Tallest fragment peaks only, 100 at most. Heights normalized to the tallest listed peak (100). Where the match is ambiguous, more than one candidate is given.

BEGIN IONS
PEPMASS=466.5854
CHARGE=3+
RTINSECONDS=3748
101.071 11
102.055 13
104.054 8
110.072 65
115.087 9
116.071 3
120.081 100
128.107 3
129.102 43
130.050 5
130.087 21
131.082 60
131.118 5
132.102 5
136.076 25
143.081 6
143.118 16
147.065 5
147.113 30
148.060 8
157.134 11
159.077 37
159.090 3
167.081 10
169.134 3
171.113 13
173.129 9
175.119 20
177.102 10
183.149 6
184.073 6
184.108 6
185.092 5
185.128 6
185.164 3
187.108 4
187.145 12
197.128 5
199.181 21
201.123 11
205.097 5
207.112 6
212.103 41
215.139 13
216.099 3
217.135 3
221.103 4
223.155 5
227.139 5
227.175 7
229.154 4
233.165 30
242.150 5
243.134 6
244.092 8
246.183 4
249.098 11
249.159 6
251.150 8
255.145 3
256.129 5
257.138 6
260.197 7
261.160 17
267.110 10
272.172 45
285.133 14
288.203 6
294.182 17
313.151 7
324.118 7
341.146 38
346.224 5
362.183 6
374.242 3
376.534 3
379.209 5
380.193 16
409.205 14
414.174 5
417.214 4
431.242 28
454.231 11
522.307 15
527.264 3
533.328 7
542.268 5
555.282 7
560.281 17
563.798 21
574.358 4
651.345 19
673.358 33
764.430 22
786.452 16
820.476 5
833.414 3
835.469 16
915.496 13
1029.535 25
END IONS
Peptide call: SAIPNEILEHFK
Confidence: very strong, 99%
Modifications: none
Molecular formula: C64H100N16O19
Calculated mass: 1396.7351 Da
Precursor mass error: -0.5 ppm
Share of listed intensity explained: 45%
Bonds covered: 9 of 11
Protein's organism: Drosophila melanogaster
Peak assignments: 102.055 imm(E), 110.072 imm(H), 120.081 imm(F), 129.102 y1-H2O, 130.087 y1-NH3, 131.082 a2, 147.113 y1, 159.077 b2, 294.182 y2, 341.146 internal-PNE, 362.183 internal-LEH-H2O, 380.193 internal-LEH, 414.174 internal-EHF, 431.242 y3, 454.231 internal-IPNE, 527.264 internal-LEHF, 542.268 y4-H2O, 555.282 y9-NH3²⁺, 560.281 y4, 563.798 y9²⁺, 786.452 y6, 915.496 y7, 1029.535 y8

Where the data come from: organism=Drosophila melanogaster. The peptides result from digestion with trypsin. The peptide ions were fragmented by HCD; the mass spectrometer was Q Exactive.